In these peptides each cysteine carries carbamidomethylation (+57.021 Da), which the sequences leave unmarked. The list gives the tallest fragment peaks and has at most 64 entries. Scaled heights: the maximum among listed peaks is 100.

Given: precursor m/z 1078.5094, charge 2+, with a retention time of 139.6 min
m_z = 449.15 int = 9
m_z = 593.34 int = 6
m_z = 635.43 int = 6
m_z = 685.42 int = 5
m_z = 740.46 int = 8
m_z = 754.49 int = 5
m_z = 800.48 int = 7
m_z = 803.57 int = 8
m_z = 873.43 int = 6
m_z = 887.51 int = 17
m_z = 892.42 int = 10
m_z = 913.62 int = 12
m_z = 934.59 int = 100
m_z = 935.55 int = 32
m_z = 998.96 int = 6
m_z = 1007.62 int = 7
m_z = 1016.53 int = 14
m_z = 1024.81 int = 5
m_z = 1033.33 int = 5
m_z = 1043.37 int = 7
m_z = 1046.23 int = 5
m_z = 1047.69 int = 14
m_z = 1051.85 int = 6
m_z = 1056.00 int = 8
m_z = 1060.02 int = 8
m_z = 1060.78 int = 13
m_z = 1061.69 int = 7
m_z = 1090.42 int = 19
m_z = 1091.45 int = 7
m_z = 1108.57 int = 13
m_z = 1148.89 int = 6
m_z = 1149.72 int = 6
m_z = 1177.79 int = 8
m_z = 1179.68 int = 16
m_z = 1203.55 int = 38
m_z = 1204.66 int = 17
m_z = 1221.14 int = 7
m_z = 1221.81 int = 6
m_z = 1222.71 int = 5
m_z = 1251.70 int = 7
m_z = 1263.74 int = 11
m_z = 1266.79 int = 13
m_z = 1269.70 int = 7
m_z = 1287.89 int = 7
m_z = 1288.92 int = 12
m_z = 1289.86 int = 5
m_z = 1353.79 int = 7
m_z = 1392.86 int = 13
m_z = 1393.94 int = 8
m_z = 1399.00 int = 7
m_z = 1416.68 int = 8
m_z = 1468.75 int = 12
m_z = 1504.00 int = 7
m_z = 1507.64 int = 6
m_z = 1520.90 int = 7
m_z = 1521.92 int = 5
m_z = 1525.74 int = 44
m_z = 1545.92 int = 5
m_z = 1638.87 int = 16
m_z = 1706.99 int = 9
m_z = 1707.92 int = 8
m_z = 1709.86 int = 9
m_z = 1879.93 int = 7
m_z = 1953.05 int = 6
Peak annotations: 593.34 y5; 740.46 y6; 887.51 y7; 1016.53 y8; 1179.68 y9; 1266.79 y10; 1353.79 y11; 1468.75 y12; 1525.74 y13; 1638.87 y14; 1709.86 y15; 803.57 b8; 1269.70 b12; 1416.68 b13; 1953.05 b17; 754.49 y13-H2O++; 1251.70 b12-H2O; 1545.92 b14-H2O
Peptide call: FSVLALGDSSYEFFCQTGK
Probability: 99%
PTMs: only the fixed ones
Precursor mass error: +5.1 ppm
Bond coverage: 12 of 18
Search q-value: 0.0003
Source protein: Sulfite reductase [NADPH] flavoprotein alpha-component (cysJ, O32214)
Organism: Bacillus subtilis
Order taken from the database: F1-L4, C15-T17, G18-K19

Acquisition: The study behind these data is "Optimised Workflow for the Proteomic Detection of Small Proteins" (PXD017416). The origin of the sample is Bacillus subtilis subsp. subtilis str. 168. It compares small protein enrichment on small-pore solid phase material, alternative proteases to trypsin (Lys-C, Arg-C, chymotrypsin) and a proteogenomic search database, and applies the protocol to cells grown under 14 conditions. Sample conditions: strain: 168 trp+; material: cells; extract: trypsin digest; method: LTQ Orbitrap Elite, CID. Proteolysis was carried out with trypsin. Fragmentation mode: CID. Fragment masses are of low resolution, good to about 0.5 m/z.